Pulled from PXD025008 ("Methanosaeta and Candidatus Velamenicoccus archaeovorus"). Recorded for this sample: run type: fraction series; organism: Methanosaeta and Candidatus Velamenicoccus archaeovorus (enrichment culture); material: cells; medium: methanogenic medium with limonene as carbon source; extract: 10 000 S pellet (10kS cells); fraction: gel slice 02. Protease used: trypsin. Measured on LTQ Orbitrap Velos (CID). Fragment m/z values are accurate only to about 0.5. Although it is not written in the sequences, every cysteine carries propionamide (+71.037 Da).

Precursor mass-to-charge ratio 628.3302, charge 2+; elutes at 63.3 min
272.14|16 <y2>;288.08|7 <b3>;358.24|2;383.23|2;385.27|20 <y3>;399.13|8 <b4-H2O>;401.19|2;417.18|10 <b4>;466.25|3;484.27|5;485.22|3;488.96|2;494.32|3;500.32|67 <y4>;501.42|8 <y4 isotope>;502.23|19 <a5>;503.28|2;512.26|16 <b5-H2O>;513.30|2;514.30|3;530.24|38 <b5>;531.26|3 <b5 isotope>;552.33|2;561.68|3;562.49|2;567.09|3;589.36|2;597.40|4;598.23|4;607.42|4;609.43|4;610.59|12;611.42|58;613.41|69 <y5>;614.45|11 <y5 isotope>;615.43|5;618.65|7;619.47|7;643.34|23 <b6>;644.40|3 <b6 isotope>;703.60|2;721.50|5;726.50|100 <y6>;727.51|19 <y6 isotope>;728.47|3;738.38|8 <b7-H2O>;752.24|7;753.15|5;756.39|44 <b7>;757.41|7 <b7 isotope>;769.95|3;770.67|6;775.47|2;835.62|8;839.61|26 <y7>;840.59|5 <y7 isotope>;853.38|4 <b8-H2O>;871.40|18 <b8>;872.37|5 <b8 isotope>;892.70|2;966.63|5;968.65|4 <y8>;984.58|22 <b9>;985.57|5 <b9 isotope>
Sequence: N(+0.98)GDEILIDLPR
Estimated confidence: confident, 98%
Intensity explained: 75% | Cleavages seen: 7 of 10 | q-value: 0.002 | Stretches of unproven order: N1-D3, P10-R11